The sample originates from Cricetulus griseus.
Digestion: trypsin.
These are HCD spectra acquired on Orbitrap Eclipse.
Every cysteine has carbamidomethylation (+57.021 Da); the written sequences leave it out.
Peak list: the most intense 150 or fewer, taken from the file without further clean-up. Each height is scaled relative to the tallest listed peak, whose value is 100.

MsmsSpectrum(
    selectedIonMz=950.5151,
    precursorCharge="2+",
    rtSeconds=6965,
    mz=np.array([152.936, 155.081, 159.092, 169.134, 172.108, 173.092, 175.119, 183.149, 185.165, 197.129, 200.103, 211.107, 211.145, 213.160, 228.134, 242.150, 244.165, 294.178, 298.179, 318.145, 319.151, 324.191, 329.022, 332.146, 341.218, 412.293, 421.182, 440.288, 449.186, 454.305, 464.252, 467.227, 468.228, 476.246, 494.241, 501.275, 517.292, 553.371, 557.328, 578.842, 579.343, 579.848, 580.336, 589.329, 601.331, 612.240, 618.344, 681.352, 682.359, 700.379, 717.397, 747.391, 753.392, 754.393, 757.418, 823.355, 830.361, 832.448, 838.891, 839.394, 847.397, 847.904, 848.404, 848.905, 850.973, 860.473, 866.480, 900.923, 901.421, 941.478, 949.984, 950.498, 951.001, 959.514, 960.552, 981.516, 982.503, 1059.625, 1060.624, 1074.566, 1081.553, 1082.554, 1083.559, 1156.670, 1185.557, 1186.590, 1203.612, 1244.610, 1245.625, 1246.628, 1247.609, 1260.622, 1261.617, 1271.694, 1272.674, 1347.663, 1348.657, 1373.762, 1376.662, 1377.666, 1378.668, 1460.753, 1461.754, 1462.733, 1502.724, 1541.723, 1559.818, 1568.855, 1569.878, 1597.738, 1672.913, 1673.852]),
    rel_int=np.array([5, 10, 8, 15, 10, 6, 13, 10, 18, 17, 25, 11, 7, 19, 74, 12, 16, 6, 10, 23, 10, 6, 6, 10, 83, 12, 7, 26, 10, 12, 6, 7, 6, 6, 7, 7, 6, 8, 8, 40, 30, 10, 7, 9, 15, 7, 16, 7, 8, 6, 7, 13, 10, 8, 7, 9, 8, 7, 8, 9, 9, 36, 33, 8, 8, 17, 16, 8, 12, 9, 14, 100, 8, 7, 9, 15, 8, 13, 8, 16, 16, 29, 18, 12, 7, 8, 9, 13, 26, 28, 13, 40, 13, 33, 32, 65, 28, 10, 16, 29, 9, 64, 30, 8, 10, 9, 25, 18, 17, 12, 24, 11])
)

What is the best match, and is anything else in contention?
VQLVLSGEDVLETLQEK
Probability correct: 0.99

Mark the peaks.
[(341.218, "b3"), (228.134, "b2"), (1347.663, "y12"), (1460.753, "y13"), (1260.622, "y11"), (1461.754, "y13 13C"), (1348.657, "y12 13C"), (440.288, "b4"), (1559.818, "y14"), (1672.913, "y15"), (860.473, "y7"), (1074.566, "y9"), (618.344, "y5"), (747.391, "y6"), (1261.617, "y11 13C"), (454.305, "int(QLVL)"), (412.293, "a4"), (211.107, "b2-NH3"), (1203.612, "y10"), (1186.590, "y10-NH3"), (553.371, "b5"), (324.191, "b3-NH3"), (517.292, "y4")]
Probable co-eluting peptide: GFPGYMYTDLATIYER, charge 2, m/z 948.94; its peaks: y1 175.119, y3 467.227, y5 681.352, y9 1081.553, y10 1244.610